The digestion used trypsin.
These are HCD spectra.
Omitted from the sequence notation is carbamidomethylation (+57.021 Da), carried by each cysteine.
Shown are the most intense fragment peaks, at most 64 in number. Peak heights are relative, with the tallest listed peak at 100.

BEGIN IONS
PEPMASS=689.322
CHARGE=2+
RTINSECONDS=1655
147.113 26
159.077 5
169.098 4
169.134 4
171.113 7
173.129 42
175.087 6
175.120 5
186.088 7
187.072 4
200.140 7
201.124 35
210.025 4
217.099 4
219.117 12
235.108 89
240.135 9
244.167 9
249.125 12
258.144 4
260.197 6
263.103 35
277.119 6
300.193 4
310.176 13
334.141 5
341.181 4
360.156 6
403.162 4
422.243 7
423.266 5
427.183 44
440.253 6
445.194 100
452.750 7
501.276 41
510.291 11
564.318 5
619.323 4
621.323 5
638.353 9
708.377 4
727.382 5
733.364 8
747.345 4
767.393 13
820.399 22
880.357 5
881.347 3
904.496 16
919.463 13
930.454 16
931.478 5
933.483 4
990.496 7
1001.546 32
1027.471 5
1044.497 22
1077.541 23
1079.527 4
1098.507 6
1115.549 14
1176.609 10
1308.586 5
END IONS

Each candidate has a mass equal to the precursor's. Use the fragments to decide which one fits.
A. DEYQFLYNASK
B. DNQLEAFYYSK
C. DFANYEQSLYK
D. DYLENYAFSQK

Answer: C

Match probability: 0.99
Peak identities:
y1	147.113
y2	310.176
y3	423.266
y4	510.291
y5	638.353
y6	767.393
y7	930.454
y8	1044.497
y9	1115.549
b2	263.103
b3	334.141
y5-17	621.323
y8-17	1027.471
y9-17	1098.507
a2	235.108